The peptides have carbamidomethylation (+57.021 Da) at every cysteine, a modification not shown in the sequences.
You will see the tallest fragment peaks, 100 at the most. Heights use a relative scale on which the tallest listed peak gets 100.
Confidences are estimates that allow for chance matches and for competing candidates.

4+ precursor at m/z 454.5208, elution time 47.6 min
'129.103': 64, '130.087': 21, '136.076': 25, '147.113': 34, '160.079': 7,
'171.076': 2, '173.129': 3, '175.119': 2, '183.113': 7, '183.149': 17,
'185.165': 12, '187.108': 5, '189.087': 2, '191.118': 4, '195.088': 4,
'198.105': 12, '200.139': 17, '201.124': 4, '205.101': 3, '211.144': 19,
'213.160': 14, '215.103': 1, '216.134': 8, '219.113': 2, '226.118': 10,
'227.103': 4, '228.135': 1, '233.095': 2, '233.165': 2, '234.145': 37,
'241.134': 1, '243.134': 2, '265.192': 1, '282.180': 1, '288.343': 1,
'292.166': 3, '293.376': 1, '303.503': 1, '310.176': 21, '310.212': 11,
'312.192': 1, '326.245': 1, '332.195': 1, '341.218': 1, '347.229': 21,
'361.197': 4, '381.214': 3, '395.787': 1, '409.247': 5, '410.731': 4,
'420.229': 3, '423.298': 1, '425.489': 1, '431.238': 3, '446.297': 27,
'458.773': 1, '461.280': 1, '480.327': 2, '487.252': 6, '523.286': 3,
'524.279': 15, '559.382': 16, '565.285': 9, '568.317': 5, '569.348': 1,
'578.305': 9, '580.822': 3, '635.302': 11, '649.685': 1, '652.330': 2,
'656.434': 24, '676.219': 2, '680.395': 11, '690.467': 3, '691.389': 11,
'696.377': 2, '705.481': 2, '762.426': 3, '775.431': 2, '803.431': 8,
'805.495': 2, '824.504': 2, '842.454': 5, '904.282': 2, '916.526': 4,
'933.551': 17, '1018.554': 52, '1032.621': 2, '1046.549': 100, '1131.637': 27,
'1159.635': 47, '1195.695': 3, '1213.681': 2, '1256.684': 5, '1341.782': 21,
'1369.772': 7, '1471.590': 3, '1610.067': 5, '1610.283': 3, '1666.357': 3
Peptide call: GHRVDRVPELPLVLSK (confidence 99%)
Modified residues: none; Theoretical neutral mass: 1814.0527 Da; Precursor error: +0.8 ppm
Marked peaks: y1-H2O (129.103) | y1-NH3 (130.087) | y1 (147.113) | LS-CO internal (173.129) | LS-H2O internal (183.113) | LP-CO internal (183.149) | LV-CO internal (185.165) | VD-CO internal (187.108) | b2 (195.088) | LS internal (201.124) | LP internal (211.144) | LV internal (213.160) | VD internal (215.103) | y2-H2O (216.134) | PE internal (227.103) | y2 (234.145) | b6^3 (241.134) | EL internal (243.134) | PLV internal (310.212) | LVL internal (326.245) | y3 (347.229) | b6^2 (361.197) | b7^2 (410.731) | LPLV internal (423.298) | y4 (446.297) | y5 (559.382) | b5 (565.285) | y6 (656.434) | b7-NH3 (803.431) | a9 (1018.554) | b9 (1046.549) | a10 (1131.637) | b10 (1159.635) | b11 (1256.684) | b12 (1369.772)
Probable co-eluting peptide: MTDKPLRIPLQDVYK [z=4] - b2 (233.095) | y2 (310.176) | y3 (409.247) | y5 (652.330) | b7 (842.454) | y11 (1341.782)

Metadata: The material is from Schistosoma mansoni. The proteins had been digested by trypsin.